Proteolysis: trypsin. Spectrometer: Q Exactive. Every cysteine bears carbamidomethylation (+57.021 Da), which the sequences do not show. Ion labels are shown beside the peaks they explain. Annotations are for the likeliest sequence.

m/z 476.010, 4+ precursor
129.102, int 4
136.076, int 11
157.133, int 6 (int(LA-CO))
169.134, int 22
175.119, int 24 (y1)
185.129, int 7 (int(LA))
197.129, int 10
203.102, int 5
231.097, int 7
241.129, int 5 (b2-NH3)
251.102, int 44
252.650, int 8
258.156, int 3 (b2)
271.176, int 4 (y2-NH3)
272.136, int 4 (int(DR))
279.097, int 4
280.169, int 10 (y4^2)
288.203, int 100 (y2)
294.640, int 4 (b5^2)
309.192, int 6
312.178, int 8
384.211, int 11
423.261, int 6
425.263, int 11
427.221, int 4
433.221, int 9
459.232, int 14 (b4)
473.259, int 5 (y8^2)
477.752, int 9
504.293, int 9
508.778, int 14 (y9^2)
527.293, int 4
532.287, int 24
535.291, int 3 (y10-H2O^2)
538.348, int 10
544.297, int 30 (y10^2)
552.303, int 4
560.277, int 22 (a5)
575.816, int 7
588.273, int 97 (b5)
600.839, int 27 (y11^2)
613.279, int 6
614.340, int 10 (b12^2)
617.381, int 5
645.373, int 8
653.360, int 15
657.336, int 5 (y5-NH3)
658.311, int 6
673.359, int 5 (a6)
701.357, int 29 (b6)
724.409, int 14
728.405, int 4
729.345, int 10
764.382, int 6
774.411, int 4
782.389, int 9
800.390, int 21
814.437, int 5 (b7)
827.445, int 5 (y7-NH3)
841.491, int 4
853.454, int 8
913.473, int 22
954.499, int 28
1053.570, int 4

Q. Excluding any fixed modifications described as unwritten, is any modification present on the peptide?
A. None to report.

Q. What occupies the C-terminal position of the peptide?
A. Arginine, written R.

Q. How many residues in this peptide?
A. 17 residues.

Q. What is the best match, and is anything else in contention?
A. TRSNEILAATGIDRDLR (almost certain, 99%)
Apparently also in the isolation window: DYPVTEADILHR, charge 3, m/z 476.91; its peaks: b2 279.097, y2 312.178, y3 425.263, y4 538.348, y6 724.409, y7 853.454, y8 954.499, y9 1053.570